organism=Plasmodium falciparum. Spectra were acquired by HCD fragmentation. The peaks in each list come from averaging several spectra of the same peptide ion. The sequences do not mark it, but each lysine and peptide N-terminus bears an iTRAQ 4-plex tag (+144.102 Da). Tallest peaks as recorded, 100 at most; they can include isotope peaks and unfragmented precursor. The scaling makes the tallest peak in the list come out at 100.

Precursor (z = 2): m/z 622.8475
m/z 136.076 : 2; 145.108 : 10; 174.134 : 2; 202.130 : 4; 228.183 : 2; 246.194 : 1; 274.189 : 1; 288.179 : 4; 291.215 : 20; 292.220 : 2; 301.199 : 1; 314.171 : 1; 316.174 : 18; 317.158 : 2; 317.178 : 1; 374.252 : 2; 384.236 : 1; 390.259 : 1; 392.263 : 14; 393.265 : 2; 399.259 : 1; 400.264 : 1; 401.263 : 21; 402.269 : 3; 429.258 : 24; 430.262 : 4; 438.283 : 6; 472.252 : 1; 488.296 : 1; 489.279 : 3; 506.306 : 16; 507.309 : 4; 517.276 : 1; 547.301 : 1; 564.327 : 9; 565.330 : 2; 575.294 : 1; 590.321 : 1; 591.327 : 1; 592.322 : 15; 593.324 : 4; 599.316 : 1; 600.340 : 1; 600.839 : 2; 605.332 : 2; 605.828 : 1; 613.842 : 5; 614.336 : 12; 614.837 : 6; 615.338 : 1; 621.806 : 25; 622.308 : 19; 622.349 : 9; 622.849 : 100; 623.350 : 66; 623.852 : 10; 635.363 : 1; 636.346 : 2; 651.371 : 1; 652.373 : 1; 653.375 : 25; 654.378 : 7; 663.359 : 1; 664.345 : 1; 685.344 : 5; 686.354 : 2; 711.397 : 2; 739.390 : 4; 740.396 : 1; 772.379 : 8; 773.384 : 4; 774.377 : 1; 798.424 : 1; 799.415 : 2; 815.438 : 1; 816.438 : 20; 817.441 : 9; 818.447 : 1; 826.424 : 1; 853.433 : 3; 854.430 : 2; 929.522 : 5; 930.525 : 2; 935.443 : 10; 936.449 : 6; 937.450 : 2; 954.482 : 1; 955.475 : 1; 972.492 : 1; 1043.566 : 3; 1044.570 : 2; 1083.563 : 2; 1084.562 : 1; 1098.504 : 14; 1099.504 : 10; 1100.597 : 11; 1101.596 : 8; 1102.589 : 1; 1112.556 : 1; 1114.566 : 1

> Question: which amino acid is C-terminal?
Lysine (K).

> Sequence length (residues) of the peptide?
It has 8 residues.

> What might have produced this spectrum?
- GNLYFNTK, 99%

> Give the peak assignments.
136.076: Y immonium, 145.108: tag ion, 174.134: a1, 202.130: b1, 274.189: y1-17, 288.179: a2, 291.215: y1, 292.220: y1 isotope, 316.174: b2, 317.178: b2 isotope, 374.252: y2-18, 392.263: y2, 393.265: y2 isotope, 401.263: a3, 402.269: a3 isotope, 429.258: b3, 430.262: b3 isotope, 488.296: y3-18, 489.279: y3-17, 506.306: y3, 507.309: y3 isotope, 564.327: a4, 565.330: a4 isotope, 575.294: b4-17, 592.322: b4, 593.324: b4 isotope, 613.842: p-18^2, 614.336: p-17^2, 614.837: p-17^2 isotope, 615.338: p-17^2 2nd isotope, 622.849: p^2, 623.350: p^2 isotope, 623.852: p^2 2nd isotope, 635.363: y4-18, 636.346: y4-17, 653.375: y4, 654.378: y4 isotope, 711.397: a5, 739.390: b5, 740.396: b5 isotope, 798.424: y5-18, 799.415: y5-17, 816.438: y5, 817.441: y5 isotope, 818.447: y5 2nd isotope, 853.433: b6, 854.430: b6 isotope, 929.522: y6, 930.525: y6 isotope, 954.482: b7, 955.475: b7 isotope, 1043.566: y7, 1044.570: y7 isotope

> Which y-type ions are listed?
y1, y2, y3, y4, y5, y6 and y7.

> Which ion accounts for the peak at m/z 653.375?
The ion at m/z 653.375 is y4, corresponding to the last 4 residues (FNTK), charge 1+.

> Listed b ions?
b1, b2, b3, b4, b5, b6 and b7.